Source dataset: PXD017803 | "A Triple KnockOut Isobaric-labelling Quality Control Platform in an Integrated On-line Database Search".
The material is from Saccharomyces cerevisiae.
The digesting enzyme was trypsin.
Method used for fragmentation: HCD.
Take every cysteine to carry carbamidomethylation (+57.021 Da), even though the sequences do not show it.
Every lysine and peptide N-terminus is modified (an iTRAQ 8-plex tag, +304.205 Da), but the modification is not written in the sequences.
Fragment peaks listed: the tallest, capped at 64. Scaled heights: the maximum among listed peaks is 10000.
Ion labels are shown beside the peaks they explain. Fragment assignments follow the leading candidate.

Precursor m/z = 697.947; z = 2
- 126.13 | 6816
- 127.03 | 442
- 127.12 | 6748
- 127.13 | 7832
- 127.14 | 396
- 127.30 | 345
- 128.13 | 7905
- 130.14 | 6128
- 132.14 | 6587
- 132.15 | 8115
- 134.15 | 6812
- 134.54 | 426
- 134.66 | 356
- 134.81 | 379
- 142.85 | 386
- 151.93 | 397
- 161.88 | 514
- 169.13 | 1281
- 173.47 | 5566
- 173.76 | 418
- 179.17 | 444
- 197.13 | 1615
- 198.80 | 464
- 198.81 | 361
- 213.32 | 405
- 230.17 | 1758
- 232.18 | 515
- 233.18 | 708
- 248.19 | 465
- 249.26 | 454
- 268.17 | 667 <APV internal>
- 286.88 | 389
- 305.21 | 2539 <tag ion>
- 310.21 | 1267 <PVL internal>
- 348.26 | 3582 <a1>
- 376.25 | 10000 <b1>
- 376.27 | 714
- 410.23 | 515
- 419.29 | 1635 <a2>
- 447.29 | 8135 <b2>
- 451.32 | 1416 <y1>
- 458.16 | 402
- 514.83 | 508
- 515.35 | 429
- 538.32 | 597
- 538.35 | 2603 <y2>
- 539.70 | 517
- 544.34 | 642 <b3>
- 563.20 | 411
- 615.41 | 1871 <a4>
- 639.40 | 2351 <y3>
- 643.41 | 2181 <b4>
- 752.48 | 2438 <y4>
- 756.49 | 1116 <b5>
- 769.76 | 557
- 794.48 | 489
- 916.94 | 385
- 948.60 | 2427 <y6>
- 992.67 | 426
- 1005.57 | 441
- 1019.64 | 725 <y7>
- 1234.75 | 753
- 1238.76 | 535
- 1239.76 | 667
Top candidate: AAPVLTSK 0.99
Formula: C49[13C]14H111N15[15N]2O17; Calculated mass: 1393.8754 Da; Explained intensity: 35%; From protein: Arginine biosynthesis bifunctional protein ArgJ, mitochondrial (ARG7, Q04728); Residues: 74-81; Species: Saccharomyces cerevisiae; Neutral mass: 1393.879 Da; Order not fixed by the main ion series: none